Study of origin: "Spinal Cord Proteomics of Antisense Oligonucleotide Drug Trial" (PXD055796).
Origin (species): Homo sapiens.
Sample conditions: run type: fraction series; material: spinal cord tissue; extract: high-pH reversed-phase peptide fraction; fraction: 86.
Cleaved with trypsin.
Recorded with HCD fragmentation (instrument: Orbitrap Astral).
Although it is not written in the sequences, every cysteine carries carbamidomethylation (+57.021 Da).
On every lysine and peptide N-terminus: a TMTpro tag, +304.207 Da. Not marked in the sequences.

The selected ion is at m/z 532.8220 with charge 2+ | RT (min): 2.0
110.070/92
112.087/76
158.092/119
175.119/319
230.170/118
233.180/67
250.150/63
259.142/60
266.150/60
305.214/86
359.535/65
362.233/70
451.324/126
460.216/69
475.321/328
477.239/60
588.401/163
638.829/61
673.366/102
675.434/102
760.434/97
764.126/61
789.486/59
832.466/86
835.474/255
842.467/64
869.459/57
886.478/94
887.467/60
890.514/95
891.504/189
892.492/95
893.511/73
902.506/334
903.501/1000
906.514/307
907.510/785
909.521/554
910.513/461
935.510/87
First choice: GIISNTR, high, 98%
Elemental formula: C39[13C]7H82N12[15N]2O14 | Calculated mass: 1063.6310 Da | Explained intensity: 23% | Backbone bonds with an ion: 6 of 6 | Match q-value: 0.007 | Residues the ladder does not order: none
Fragment assignments:
- 112.087: R-NH3 immonium
- 158.092: y1-NH3
- 175.119: y1
- 259.142: y2-NH3
- 305.214: whole tag
- 362.233: b1
- 460.216: y4-NH3
- 475.321: b2
- 477.239: y4
- 588.401: b3
- 675.434: b4
- 789.486: b5
- 890.514: b6